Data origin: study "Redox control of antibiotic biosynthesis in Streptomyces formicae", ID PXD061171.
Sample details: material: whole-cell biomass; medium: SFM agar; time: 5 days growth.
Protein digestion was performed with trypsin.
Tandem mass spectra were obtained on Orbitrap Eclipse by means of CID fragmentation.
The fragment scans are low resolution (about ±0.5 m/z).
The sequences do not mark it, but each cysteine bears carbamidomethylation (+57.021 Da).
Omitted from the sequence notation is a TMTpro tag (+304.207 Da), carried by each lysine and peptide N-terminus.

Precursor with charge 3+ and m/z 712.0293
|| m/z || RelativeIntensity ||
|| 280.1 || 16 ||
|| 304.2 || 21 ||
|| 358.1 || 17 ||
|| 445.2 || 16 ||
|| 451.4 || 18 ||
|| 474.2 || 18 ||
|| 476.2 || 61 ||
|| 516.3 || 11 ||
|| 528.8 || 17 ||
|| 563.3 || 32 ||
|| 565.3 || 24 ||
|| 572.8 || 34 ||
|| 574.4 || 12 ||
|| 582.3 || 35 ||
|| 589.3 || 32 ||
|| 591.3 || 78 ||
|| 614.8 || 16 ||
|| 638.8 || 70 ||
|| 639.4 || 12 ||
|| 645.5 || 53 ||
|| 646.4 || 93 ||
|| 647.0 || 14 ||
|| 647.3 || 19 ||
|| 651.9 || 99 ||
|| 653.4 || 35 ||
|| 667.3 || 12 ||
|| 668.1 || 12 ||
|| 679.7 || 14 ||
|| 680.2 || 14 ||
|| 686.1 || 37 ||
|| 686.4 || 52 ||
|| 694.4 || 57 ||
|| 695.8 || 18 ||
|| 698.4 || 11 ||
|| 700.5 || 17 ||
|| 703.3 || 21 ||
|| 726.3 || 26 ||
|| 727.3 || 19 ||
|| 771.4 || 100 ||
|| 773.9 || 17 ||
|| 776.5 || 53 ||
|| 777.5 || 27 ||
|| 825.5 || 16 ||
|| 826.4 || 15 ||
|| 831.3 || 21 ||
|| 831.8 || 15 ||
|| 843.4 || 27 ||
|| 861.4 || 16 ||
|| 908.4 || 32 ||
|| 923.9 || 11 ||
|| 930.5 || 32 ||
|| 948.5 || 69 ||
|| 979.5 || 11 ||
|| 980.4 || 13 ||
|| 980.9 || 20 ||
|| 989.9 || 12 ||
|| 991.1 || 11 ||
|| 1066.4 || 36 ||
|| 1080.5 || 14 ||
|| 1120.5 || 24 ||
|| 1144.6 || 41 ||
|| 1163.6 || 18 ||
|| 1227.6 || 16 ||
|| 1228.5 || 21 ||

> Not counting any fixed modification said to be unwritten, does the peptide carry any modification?
Nope.

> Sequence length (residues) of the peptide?
It contains 16 residues.

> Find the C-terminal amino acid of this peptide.
It is arginine (R).

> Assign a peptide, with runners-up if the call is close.
GVLAMMGDTEVHDWIR
Confidence in the match: 0.99
Could also be: none

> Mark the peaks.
{"646.4": "b10-H2O++", "591.3": "b9++", "776.5": "b5", "645.5": "b4", "589.3": "y4", "777.5": "b5 iso1", "726.3": "y5", "831.3": "b13++", "980.9": "b15++", "474.2": "y3", "1227.6": "y10", "825.5": "y6", "679.7": "y11++", "574.4": "b3", "923.9": "b14++"}